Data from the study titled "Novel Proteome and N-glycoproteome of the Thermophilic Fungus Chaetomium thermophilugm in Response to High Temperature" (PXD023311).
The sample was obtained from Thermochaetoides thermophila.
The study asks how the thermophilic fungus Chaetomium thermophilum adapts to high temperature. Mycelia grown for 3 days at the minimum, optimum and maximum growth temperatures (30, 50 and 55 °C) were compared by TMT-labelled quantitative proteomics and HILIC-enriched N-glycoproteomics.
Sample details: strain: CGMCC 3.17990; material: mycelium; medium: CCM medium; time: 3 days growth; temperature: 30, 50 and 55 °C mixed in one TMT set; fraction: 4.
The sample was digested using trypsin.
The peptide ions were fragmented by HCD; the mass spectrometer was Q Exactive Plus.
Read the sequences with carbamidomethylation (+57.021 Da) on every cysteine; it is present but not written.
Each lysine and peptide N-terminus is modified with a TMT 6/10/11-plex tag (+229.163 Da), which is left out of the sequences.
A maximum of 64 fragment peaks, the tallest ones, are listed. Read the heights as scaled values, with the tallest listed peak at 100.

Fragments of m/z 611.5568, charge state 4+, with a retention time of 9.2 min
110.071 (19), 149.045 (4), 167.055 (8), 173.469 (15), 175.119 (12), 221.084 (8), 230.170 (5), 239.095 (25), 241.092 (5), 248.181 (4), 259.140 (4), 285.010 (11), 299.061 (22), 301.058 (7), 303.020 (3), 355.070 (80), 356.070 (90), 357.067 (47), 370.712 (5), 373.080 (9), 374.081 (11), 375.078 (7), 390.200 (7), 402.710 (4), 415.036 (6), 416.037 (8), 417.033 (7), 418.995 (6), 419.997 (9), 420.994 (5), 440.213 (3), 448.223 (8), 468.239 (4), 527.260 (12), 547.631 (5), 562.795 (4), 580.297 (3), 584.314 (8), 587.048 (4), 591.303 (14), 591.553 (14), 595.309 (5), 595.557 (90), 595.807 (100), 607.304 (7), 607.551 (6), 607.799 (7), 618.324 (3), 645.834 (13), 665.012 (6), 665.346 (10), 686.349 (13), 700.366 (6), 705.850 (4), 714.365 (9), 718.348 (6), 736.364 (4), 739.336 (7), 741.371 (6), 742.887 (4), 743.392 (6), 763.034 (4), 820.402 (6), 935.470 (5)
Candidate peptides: {"CHPDRLPANHPDRPQM[Oxidation]TR": 0.90}
Monoisotopic mass: 2442.1960 Da
Share of listed intensity explained: 40%
Bond coverage: 10 of 17
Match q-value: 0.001
From protein: J domain-containing protein (CTHT_0059270, G0SD81)
Protein positions: 37-54
Order not shown by the fragments: P7-N9, P11-D12, R13-T17
Marked peaks:
110.071 19 immonium H
149.045 4 unknown
167.055 8 unknown
173.469 15 unknown
175.119 12 y1
221.084 8 unknown
230.170 5 tag ion
239.095 25 unknown
241.092 5 unknown
248.181 4 unknown
259.140 4 y2-NH3
285.010 11 unknown
299.061 22 unknown
301.058 7 unknown
303.020 3 unknown
355.070 80 unknown
356.070 90 unknown
357.067 47 unknown
370.712 5 y6-CH4SO++
373.080 9 unknown
374.081 11 unknown
375.078 7 unknown
390.200 7 b1
402.710 4 y6++
415.036 6 unknown
416.037 8 unknown
417.033 7 unknown
418.995 6 unknown
419.997 9 unknown
420.994 5 unknown
440.213 3 unknown
448.223 8 b5++
468.239 4 unknown
527.260 12 b2
547.631 5 unknown
562.795 4 unknown
580.297 3 b8-NH3++
584.314 8 y5-CH4SO
587.048 4 unknown
591.303 14 unknown
591.553 14 unknown
595.309 5 unknown
595.557 90 parent-CH4SO++++
595.807 100 parent-CH4SO++++ iso1
607.304 7 y15+++
607.551 6 unknown
607.799 7 unknown
618.324 3 unknown
645.834 13 b9++
665.012 6 unknown
665.346 10 unknown
686.349 13 y12-CH4SO++
700.366 6 unknown
705.850 4 b10-NH3++
714.365 9 b10++
718.348 6 y12++
736.364 4 unknown
739.336 7 b4
741.371 6 unknown
742.887 4 unknown
743.392 6 unknown
763.034 4 unknown
820.402 6 b12++
935.470 5 unknown